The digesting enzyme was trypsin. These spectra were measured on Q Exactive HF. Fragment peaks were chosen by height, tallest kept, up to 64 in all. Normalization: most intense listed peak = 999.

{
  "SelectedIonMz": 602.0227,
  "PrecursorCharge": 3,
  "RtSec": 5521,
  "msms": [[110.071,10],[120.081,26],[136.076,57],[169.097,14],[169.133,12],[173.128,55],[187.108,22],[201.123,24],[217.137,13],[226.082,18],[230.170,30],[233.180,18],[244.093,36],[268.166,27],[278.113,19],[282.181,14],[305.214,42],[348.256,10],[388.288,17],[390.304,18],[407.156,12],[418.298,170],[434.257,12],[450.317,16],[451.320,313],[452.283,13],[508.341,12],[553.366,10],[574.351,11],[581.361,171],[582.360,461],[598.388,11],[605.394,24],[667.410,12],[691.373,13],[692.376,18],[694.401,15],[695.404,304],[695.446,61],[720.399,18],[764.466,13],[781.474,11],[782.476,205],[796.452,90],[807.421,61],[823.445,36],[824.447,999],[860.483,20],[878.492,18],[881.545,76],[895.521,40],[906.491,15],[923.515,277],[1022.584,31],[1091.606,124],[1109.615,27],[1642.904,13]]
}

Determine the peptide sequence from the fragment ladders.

In neutral form, the 3+ precursor at m/z 602.0227 has a mass of 1803.046 Da.

From a start of water plus a proton (19.018), the y ions read from the C-terminal end:
y1 451.320: +432.302 = K(+304.21)
y2 582.360: +131.040 = M
y3 695.446: +113.086 = L/I
y4 782.476: +87.030 = S
y5 881.545: +99.069 = V
Gap from the last y ion to MH+: 922.51 = a gap, not read here

We read the b series from the N-terminus, starting from a proton (1.007):
b1 418.298: +417.291 = L/I with the terminal +304.21
b2 581.361: +163.063 = Y
b3 695.404: +114.043 = N
b4 824.447: +129.043 = E
b5 923.515: +99.068 = V
b6 1022.584: +99.069 = V
b7 1109.615: +87.031 = S
Going from the last b ion to the whole peptide (MH+ minus water): 676.43 = a gap, not read here

The spectrum is assigned to [TMTpro]-LYNEVVSLMK[TMTpro], calculated mass 1803.046 Da. Caveat: nothing in these steps tells L from I.

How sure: 0.99
Ions assigned:
b4 824.447
y2 582.360
y1 451.320
b3 695.404
b5 923.515
y4 782.476
b2 581.361
b1 418.298
b7-H2O 1091.606
a4 796.452
y5 881.545
y3 695.446
b4-NH3 807.421
imm(Y) 136.076
SL-CO internal 173.128
cleaved tag 305.214
a5 895.521
NE internal 244.093
b6 1022.584
b7 1109.615
SL internal 201.123
VS internal 187.108
YN internal 278.113
a1 390.304
NE-H2O internal 226.082
b5-NH3 906.491
VS-H2O internal 169.097
y4-H2O 764.466
a3 667.410
YNE internal 407.156
a2 553.366